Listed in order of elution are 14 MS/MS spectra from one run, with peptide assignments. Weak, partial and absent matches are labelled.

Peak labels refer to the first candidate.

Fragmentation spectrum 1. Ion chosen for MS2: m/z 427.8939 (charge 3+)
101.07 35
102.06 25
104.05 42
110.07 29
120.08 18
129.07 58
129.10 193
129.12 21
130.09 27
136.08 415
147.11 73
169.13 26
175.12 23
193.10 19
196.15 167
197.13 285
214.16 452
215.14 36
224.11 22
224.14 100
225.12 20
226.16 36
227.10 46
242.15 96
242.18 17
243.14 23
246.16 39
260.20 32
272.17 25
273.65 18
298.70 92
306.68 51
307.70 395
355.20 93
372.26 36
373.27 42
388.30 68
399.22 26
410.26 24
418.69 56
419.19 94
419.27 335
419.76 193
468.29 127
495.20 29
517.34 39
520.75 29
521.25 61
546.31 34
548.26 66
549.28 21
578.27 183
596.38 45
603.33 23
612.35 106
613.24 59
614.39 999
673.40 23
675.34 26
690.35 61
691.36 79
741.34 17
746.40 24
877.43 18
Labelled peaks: 102.06: E immonium; 104.05: M immonium; 129.12: R immonium; 136.08: Y immonium; 175.12: y1; 246.16: y2; 273.65: y5++; 520.75: y9++; 546.31: y5; 675.34: y6; 746.40: y7; 877.43: y8
Proposed sequence: KLYMAEGKDAR
Confidence: 0.90
PTMs: none; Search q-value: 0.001; Order not fixed by the main ion series: K1-L2, G7-D9

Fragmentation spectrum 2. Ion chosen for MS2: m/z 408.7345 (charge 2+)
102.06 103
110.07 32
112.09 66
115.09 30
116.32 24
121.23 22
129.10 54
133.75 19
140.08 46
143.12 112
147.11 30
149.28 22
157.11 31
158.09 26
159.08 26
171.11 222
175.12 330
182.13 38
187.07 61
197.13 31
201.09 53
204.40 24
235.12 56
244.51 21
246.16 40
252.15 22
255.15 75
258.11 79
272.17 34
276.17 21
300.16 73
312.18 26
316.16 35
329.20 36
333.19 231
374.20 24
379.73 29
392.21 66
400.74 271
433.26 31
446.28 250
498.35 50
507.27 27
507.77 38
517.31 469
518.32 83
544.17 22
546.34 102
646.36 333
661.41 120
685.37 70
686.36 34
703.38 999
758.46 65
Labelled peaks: 102.06: E immonium; 112.09: R-NH3 immonium; 143.12: a2; 157.11: y1-H2O; 158.09: y1-NH3; 159.08: internal-SA; 171.11: b2; 175.12: y1; 187.07: internal-GE; 201.09: internal-EA; 246.16: y2; 258.11: internal-GEA; 300.16: b3; 316.16: y3-NH3; 333.19: y3; 446.28: y4; 517.31: y5; 646.36: y6; 685.37: y7-H2O; 703.38: y7
Proposed sequence: LGEALSAR
Confidence: 0.99
PTMs: none; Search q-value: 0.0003; Order not fixed by the main ion series: none

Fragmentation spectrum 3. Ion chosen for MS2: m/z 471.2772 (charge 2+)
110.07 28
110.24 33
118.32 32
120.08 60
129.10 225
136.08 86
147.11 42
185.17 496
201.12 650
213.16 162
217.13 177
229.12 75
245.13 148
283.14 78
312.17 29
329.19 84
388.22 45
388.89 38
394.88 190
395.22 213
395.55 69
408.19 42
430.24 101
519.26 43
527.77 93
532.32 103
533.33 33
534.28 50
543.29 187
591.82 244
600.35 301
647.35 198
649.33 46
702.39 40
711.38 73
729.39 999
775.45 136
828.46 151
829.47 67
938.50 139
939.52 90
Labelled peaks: 185.17: a2; 213.16: b2; 312.17: y3-NH3; 329.19: y3; 430.24: y4; 600.35: y6; 711.38: y7-H2O; 729.39: y7; 828.46: y8
Proposed sequence: LVEGLTGPR
Confidence: 0.99
PTMs: none; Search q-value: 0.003; Order not fixed by the main ion series: G4-L5, G7-R9
Likely also present: DLPFYKDGTARK, charge 3, m/z 470.92; its peaks: 147.11: y1; 229.12: b2; 532.32: y5; 647.35: y6; 775.45: y7; 938.50: y8

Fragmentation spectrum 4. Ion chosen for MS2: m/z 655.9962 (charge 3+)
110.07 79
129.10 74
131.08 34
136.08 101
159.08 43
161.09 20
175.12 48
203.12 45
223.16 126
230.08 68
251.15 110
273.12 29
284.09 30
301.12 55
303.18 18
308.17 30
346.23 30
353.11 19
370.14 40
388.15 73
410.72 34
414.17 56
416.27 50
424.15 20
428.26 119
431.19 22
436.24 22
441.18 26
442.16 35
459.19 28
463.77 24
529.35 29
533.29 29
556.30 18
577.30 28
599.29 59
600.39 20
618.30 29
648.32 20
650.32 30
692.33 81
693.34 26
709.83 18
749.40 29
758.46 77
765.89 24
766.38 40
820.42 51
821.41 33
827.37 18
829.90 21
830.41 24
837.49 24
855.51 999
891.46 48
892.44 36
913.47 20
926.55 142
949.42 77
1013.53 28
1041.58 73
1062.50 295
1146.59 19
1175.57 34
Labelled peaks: 110.07: H immonium; 136.08: Y immonium; 175.12: y1; 308.17: b3; 410.72: y7++; 436.24: b4; 577.30: y5; 599.29: y15+++; 618.30: y16+++; 650.32: parent-NH3+++; 692.33: y6; 749.40: b7; 765.89: y13++; 766.38: y13++ isotope; 820.42: y7; 821.41: y14-NH3++; 829.90: y14++; 891.46: y8
Proposed sequence: LGHQLEAYYAKDSDTVR
Confidence: 0.99
PTMs: none; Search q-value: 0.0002; Order not fixed by the main ion series: L5-A7, S13-V16
Likely also present: HILGEDDAMVGR, charge 2, m/z 656.82; its peaks: 251.15: b2; 533.29: y5; 648.32: y6; 949.42: y9; 1062.50: y10

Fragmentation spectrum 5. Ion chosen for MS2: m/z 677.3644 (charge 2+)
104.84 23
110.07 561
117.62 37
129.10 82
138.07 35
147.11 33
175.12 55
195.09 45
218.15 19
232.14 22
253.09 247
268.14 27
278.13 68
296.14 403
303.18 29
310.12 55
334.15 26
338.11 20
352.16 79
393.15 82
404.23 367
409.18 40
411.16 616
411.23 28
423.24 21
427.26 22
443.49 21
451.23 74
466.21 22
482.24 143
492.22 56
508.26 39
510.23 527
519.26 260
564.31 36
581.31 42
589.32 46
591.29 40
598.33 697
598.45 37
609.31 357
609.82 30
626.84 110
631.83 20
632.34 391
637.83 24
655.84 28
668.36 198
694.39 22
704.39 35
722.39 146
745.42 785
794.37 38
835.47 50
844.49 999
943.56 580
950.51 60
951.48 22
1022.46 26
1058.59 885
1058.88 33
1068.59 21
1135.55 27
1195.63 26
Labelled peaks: 110.07: H immonium; 175.12: y1; 195.09: internal-GH; 232.14: y2; 253.09: internal-HD; 268.14: a3; 278.13: b3-H2O; 296.14: b3; 303.18: y3; 310.12: internal-GHD; 352.16: internal-HDV; 393.15: b4-H2O; 404.23: y4; 411.16: b4; 451.23: internal-HDVV; 482.24: a5; 492.22: b5-H2O; 510.23: b5; 519.26: y5; 581.31: a6; 589.32: y11-H2O++; 591.29: b6-H2O; 598.33: y11++; 609.31: b6; 626.84: y12++; 632.34: y6; 668.36: parent-H2O++; 694.39: a7; 722.39: b7; 745.42: y7; 835.47: b8; 844.49: y8; 943.56: y9; 1058.59: y10
Proposed sequence: TGHDVVLLDTAGR
Confidence: 0.99
PTMs: none; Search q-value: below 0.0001; Order not fixed by the main ion series: none

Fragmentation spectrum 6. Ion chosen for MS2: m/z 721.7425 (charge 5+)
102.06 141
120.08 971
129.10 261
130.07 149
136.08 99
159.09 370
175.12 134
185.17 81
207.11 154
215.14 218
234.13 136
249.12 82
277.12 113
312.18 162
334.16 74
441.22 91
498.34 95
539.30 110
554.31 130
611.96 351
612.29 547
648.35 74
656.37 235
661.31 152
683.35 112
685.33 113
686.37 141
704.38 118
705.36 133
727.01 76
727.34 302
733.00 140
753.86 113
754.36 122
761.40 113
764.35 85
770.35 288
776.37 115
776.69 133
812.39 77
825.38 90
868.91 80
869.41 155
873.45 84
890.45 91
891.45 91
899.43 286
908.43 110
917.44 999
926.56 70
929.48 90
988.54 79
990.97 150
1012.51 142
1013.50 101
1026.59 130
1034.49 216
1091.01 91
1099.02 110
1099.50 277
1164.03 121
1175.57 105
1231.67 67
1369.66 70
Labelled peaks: 102.06: a1; 120.08: F immonium; 136.08: Y immonium; 159.09: W immonium; 175.12: y1; 215.14: a2; 249.12: internal-FE-CO; 277.12: internal-FE; 312.18: y2; 334.16: internal-WF; 441.22: y3; 539.30: b4-H2O; 554.31: y4; 611.96: y15+++; 612.29: y15+++ isotope; 683.35: y5; 685.33: y11++; 686.37: b5-H2O; 704.38: b5; 733.00: y18+++; 753.86: y12++; 754.36: y12++ isotope; 812.39: y6; 868.91: y14++; 869.41: y14++ isotope; 899.43: y7; 908.43: y15-H2O++; 917.44: y15++; 929.48: b7-H2O; 990.97: y16++; 1012.51: y8; 1034.49: y17++; 1099.02: y18++; 1175.57: y9; 1369.66: y11
Proposed sequence: EIKWFWGANFEESFPTEHGHYLSEEIEHR
Confidence: 0.99
PTMs: none; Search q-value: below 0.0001; Order not fixed by the main ion series: E1-F5, W6-E11, T16-E17, G19-H20

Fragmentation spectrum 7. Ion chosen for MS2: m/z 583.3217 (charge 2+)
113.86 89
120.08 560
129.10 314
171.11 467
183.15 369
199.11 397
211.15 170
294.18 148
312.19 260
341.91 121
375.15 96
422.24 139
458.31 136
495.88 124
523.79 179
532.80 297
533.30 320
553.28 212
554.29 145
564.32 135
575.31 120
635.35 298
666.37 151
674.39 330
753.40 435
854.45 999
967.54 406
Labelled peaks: 120.08: F immonium; 129.10: y1-H2O; 171.11: a2; 183.15: internal-PL-CO; 199.11: b2; 211.15: internal-PL; 294.18: b3-H2O; 312.19: b3; 422.24: y4; 523.79: y10-H2O++; 532.80: y10++; 533.30: y10++ isotope; 666.37: y6; 753.40: y7; 854.45: y8; 967.54: y9
Proposed sequence: TPLTSIMGFAK
Confidence: 0.99
PTMs: none; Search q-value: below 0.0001; Order not fixed by the main ion series: I6-M7, G8-K11

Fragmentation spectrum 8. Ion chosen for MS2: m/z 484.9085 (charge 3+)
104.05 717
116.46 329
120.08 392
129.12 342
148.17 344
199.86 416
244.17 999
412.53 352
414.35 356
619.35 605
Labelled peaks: 104.05: M immonium; 120.08: F immonium; 244.17: y2; 619.35: y5
Proposed sequence: HTMSFMVDFLPK
Confidence: 0.60

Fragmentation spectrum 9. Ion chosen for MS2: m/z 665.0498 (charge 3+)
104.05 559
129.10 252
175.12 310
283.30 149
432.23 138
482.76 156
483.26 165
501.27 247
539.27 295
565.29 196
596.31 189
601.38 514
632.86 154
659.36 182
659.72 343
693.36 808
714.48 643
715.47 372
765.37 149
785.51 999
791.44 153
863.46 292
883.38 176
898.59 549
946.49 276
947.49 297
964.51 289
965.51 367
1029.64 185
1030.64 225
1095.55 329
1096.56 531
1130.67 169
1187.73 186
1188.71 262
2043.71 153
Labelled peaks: 104.05: M immonium; 175.12: y1; 432.23: b8++; 482.76: b9++; 483.26: b9++ isotope; 539.27: b10-H2O++; 565.29: b5; 596.31: b11-NH3++; 601.38: y5; 659.36: parent-NH3+++; 693.36: b6; 714.48: y6; 785.51: y7; 863.46: b8; 898.59: y8; 946.49: b9-H2O; 947.49: b9-NH3; 964.51: b9; 1029.64: y9; 1030.64: y9 isotope; 1095.55: b10; 1130.67: y10
Proposed sequence: RGFFGQIGTMLALNALKR
Confidence: 0.90
PTMs: none; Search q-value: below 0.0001; Order not fixed by the main ion series: R1-G5, I7-G8, N14-K17

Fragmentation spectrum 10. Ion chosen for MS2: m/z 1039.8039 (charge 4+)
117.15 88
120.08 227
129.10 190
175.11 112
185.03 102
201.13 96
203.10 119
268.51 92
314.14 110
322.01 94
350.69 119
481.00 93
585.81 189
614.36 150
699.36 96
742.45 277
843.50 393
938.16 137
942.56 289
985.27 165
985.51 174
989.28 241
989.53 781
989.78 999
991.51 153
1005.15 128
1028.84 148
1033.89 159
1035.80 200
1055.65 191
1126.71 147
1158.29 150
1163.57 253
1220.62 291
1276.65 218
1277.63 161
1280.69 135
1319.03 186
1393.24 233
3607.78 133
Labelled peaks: 120.08: F immonium; 129.10: y1-H2O; 175.11: a2; 203.10: b2; 614.36: y12++; 742.45: y7; 843.50: y8; 942.56: y9; 989.28: y37++++; 989.53: y37++++ isotope; 989.78: y37++++ 2nd isotope; 1055.65: y10; 1126.71: y11; 1163.57: b22++; 1276.65: b24++
Proposed sequence: TTPEGSIKPFEGKPEPGDLESELLFTETALVTPKEALGK
Confidence: 0.60

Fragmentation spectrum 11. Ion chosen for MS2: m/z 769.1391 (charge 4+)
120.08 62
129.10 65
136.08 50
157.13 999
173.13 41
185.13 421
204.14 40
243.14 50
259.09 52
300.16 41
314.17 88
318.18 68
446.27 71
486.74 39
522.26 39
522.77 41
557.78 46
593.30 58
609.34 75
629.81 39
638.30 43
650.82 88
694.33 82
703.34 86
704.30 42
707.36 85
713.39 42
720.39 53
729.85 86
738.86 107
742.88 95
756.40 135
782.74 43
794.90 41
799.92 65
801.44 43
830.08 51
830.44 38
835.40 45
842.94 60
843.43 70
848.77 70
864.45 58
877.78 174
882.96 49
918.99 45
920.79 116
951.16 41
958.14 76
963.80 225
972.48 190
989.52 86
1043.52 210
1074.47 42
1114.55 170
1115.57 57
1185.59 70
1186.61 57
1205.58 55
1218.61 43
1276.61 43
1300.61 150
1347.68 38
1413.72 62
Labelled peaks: 120.08: F immonium; 129.10: y1-H2O; 136.08: Y immonium; 157.13: a2; 185.13: b2; 204.14: y2; 243.14: internal-IE; 259.09: internal-EE; 300.16: internal-AID; 314.17: b3; 318.18: y3; 446.27: y4; 486.74: y8++; 522.26: y9++; 522.77: y9++ isotope; 557.78: y10++; 593.30: y11++; 609.34: y5; 650.82: y12++; 707.36: y13++; 729.85: b14-H2O++; 738.86: b14++; 742.88: y14++; 756.40: y6; 842.94: y16++; 848.77: y24+++; 877.78: y25+++; 920.79: y26+++; 963.80: y27+++; 972.48: y8; 1043.52: y9; 1114.55: y10; 1185.59: y11; 1300.61: y12; 1413.72: y13
Proposed sequence: AIEESGYRPGSEISLAIDAAASEFYKNGK
Confidence: 0.99
PTMs: none; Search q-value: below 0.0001; Order not fixed by the main ion series: A1-I2, G6-I13, S22-E23, G28-K29

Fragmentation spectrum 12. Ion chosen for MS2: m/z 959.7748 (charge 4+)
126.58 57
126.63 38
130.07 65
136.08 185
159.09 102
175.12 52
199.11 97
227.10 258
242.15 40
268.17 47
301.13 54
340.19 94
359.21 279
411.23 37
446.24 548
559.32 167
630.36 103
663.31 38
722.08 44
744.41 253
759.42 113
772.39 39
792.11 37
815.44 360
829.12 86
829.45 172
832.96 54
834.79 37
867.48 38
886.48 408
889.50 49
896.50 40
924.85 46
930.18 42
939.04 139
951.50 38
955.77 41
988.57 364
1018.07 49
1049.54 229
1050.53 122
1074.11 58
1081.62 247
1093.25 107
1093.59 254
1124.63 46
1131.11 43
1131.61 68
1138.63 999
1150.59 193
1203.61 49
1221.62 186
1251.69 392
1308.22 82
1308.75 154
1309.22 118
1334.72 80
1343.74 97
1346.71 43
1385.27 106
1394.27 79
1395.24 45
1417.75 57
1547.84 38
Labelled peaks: 136.08: Y immonium; 159.09: W immonium; 175.12: y1; 199.11: internal-PE-CO; 227.10: internal-PE; 242.15: b2; 301.13: internal-WN; 340.19: internal-PEI; 359.21: y3; 411.23: internal-PEIA; 446.24: y4; 559.32: y5; 630.36: y6; 744.41: y7; 759.42: b19+++; 772.39: y15-NH3++; 815.44: y8; 832.96: b14++; 834.79: b21+++; 886.48: y9; 889.50: b15++; 939.04: b16++; 988.57: b17++; 1049.54: y10; 1081.62: b18++; 1093.25: b29+++; 1093.59: b29+++ isotope; 1138.63: b19++; 1150.59: y11; 1203.61: y12-H2O; 1221.62: y12; 1251.69: b21++; 1308.22: b22++; 1334.72: y13; 1343.74: b23++; 1385.27: b24-H2O++; 1394.27: b24++
Proposed sequence: IQNIVQELRGERIDIVVWNPEIATYAANALSPSR
Confidence: 0.99
PTMs: none; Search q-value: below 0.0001; Order not fixed by the main ion series: I1-Q2, N3-D14, P20-E21, P32-S33

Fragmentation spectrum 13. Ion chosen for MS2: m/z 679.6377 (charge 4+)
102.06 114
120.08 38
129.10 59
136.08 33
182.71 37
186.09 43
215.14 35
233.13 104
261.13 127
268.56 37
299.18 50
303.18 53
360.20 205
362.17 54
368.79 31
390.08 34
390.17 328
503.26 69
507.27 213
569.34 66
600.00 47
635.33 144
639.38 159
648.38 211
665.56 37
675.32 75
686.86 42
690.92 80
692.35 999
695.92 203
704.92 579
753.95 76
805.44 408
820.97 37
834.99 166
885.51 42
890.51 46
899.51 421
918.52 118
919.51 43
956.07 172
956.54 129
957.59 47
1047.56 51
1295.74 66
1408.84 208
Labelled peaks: 102.06: E immonium; 120.08: F immonium; 136.08: Y immonium; 186.09: internal-GQ; 215.14: internal-TL; 233.13: internal-PY-CO; 261.13: internal-PY; 299.18: internal-LGQ; 303.18: y3; 360.20: y4; 390.17: internal-PYE; 503.26: internal-LPYE; 507.27: y5; 569.34: b10++; 600.00: b16+++; 635.33: y6; 639.38: b12-H2O++; 648.38: b12++; 675.32: y7-NH3; 692.35: y7; 695.92: b13-H2O++; 704.92: b13++; 805.44: y8; 834.99: b15++; 890.51: b16-H2O++; 899.51: b16++; 918.52: y9; 956.07: b17++; 1047.56: y10; 1295.74: b12; 1408.84: b13
Proposed sequence: KAMIRVPLLDGTLPYEILGQFGAGR
Confidence: 0.90
PTMs: none; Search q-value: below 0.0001; Order not fixed by the main ion series: K1-D10, G11-T12, P14-Y15, A23-R25

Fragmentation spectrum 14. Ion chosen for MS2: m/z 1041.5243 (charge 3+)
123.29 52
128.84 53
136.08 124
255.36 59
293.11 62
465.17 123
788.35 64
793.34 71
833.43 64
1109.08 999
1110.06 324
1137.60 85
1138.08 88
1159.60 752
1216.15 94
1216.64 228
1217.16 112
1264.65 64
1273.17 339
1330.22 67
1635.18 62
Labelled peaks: 136.08: Y immonium; 465.17: b4; 788.35: b7-NH3; 833.43: y6; 1109.08: y21++; 1159.60: y22++; 1216.15: y23++; 1216.64: y23++ isotope; 1264.65: y24-NH3++; 1273.17: y24++
Proposed sequence: GDYEINITPGLTGGLASMLALSDRFPEER
Confidence: 0.60

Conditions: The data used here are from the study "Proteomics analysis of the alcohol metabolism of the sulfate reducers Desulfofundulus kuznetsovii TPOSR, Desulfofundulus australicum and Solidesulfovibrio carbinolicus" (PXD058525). Sample details: material: cells; genotype: wild type; treatment: electron donor: ethanol; dose: 20 mM; medium: sulfate basal medium with cobalt and vitamin B12; time: mid-exponential phase. Enzymatic digestion was performed using trypsin. The instrument in this experiment was Orbitrap Exploris 480; ions were fragmented by HCD.